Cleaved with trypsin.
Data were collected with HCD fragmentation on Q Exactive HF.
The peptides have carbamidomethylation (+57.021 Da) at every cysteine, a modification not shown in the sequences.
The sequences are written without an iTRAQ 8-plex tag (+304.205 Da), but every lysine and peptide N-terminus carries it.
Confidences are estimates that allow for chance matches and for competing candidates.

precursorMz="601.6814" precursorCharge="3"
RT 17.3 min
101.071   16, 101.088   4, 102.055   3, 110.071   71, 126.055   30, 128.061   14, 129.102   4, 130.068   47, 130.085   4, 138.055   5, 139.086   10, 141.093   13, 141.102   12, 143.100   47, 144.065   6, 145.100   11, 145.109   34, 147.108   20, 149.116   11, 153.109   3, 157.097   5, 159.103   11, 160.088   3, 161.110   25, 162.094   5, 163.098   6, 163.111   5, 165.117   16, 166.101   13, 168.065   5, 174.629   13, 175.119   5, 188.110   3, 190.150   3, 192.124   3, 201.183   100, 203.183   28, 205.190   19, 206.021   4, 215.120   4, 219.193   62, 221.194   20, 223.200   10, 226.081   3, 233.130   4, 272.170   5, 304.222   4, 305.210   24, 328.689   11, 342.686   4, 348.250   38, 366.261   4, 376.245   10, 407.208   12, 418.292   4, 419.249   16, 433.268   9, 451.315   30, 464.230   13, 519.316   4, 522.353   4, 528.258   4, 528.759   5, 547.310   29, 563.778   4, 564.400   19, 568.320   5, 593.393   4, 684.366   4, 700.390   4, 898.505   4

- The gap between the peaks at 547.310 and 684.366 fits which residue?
  Difference 137.056, in line with histidine (H) (residue mass 137.059).

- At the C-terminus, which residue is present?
  Lysine [K].

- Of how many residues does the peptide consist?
  Length: 10 residues.

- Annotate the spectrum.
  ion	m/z
y1 +K	451.32
y2 +L	564.40
b1 +N	419.25
b2 +Q	547.31
b3 +H	684.37
b3^2+	342.69
b4^2+ +E	407.21
b5^2+ +N	464.23
b6^2+ +Q	528.26
b7^2+ +A	563.78
a2	519.32
imm Q	101.07
imm E	102.06
imm H	110.07
cleaved tag	305.21

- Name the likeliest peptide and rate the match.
  NQHENQAILK (confidence 99%)